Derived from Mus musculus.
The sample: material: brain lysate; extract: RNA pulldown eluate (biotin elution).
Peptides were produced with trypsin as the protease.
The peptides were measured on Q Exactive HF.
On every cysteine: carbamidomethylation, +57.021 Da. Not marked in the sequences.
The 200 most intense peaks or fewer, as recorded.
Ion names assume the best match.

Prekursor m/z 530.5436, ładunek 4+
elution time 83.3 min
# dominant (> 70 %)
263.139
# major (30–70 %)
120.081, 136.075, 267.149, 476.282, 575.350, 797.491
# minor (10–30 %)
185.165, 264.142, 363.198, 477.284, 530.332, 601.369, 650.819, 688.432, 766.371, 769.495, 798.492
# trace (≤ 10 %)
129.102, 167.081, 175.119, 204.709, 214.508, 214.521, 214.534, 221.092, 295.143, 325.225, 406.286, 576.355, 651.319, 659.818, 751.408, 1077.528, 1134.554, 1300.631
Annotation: 175.119 (y1+) | 363.198 (y3+) | 476.282 (y4+) | 575.350 (y5+) | 688.432 (y6+) | 221.092 (b2+) | 1077.528 (b10+) | 1134.554 (b11+) | 659.818 (b13++) | 1300.631 (b13-H2O+) | 650.819 (b13-H2O++) | 136.075 (imm(Y)) | 477.284 (y4+ M+1) | 576.355 (y5+ M+1) | 651.319 (b13-H2O++ M+1)
Peptide call: YGASLLHTYAGPSLLVLSTR 90%
PTMs: none
Molecular formula: C97H155N25O28
Monoisotopic mass: 2118.1473 Da
Mass error: -1.0 ppm
Backbone bonds with an ion: 9 of 19
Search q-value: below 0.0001